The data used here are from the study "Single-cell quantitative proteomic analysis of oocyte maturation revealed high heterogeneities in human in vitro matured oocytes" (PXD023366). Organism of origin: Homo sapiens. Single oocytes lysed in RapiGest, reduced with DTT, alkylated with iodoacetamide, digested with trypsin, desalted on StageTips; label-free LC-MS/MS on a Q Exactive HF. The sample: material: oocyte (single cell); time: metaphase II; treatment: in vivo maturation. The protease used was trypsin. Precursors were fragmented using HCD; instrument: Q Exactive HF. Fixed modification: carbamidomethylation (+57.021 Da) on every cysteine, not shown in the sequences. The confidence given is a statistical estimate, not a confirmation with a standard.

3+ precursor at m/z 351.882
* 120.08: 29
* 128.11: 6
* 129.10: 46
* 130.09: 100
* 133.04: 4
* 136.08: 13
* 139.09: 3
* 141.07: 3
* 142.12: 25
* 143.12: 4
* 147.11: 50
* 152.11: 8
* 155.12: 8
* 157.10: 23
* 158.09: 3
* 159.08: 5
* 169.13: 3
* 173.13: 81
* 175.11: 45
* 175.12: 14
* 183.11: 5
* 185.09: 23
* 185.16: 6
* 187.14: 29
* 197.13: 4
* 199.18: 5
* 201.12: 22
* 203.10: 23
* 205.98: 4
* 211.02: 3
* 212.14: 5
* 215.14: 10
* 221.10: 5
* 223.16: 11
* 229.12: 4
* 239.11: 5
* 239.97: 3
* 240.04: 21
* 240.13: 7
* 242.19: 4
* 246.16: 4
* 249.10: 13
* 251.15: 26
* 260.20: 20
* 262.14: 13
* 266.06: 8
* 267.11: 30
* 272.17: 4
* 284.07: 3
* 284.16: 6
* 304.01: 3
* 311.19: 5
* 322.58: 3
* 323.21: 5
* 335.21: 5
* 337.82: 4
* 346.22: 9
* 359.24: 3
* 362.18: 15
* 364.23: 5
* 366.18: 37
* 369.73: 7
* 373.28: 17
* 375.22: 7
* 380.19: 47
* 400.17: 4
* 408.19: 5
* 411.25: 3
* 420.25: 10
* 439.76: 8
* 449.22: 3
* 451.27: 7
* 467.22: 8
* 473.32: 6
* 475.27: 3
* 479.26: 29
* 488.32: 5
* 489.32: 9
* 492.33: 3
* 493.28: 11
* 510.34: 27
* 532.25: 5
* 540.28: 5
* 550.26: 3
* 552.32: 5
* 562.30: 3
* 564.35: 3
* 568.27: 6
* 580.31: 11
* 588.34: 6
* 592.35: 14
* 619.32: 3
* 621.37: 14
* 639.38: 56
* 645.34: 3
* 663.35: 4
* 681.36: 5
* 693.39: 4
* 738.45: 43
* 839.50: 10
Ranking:
1. ITTVEHLLK [very high, 99%]
PTMs: none | Theoretical neutral mass: 1052.6230 Da | Explained intensity: 47% | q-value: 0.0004 | Protein match: Growth/differentiation factor 9 (GDF9, O60383) | Position in protein: 147-155 | Residues whose order the peaks leave open: I1-T2
Peak labels:
- y1, 147.11
- y2, 260.20
- y3, 373.28
- y3++, 187.14
- y4, 510.34
- y5, 639.38
- y6, 738.45
- y6++, 369.73
- y7, 839.50
- y7++, 420.25
- b2, 215.14
- b6, 681.36
- y1-H2O, 129.10
- y1-NH3, 130.09
- y2-H2O, 242.19
- y4-H2O, 492.33
- y5-H2O, 621.37
- y5-H2O++, 311.19
- y7-H2O++, 411.25
- b2-H2O, 197.13
- b6-H2O, 663.35
- internal EHL-H2O, 362.18
- internal HLL, 364.23
- internal VEH, 366.18
- internal EHL, 380.19
- internal TVEH, 467.22
- internal VEHL, 479.26
- internal EHLL, 493.28